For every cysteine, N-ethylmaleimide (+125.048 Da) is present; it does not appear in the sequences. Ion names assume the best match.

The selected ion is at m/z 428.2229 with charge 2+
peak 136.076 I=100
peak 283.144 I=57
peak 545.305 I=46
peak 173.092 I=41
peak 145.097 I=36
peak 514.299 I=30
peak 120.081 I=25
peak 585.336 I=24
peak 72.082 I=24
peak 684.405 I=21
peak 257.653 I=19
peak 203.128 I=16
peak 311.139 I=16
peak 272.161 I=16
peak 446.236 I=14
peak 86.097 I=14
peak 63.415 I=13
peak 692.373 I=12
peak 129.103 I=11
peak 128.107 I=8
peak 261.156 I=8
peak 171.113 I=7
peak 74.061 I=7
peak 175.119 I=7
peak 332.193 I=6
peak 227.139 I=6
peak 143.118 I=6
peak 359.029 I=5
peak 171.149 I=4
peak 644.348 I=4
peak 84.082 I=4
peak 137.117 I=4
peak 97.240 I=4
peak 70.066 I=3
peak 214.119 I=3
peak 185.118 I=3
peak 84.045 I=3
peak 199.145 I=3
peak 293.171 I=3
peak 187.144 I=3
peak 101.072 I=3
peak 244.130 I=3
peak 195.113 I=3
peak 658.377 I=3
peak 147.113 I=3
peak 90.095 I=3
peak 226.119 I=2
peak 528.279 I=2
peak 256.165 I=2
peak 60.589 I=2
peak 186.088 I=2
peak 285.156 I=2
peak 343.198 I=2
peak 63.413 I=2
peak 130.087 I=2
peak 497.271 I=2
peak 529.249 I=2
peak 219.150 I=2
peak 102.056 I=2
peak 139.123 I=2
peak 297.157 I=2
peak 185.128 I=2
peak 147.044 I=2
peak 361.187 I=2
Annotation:
147.113 y1
261.156 y2
332.193 y3
446.236 y4
545.305 y5
692.373 y6
311.139 b2
129.103 y1-H2O
130.087 y1-NH3
244.130 y2-NH3
528.279 y5-NH3
283.144 a2
186.088 int(NA)
214.119 int(VN)
285.156 int(VNA)
361.187 int(FVN)
72.082 V immonium
84.082 K-NH3 immonium
120.081 F immonium
136.076 Y immonium
Shortlist:
1. YFVNANK: 99%
PTMs: none
Formula: C40H58N10O11
Theoretical neutral mass: 854.4287 Da
Precursor mass error: +3.0 ppm
Intensity explained: 50%
Cleavages seen: 6 of 6
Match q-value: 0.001
Taxon: Drosophila melanogaster
Order not fixed by the main ion series: none
Likely also present: TAVAPIER, 2+, precursor 428.75. Ions: b2 173.092, y1 175.119, b3 272.161, b4 343.198, y4 514.299, y5 585.336, y6 684.405

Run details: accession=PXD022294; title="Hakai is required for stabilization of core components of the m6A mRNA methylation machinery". Taxon: Drosophila melanogaster. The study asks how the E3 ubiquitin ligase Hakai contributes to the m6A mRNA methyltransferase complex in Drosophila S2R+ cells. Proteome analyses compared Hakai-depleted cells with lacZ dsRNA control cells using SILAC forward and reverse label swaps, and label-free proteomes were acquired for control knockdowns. Recorded for this sample: strain: S2R+; material: cells; silac mix: Hakai knockdown (heavy) vs lacZ control knockdown (light), forward. Digestion was done with trypsin. Fragmentation: HCD; instrument: Q Exactive Plus.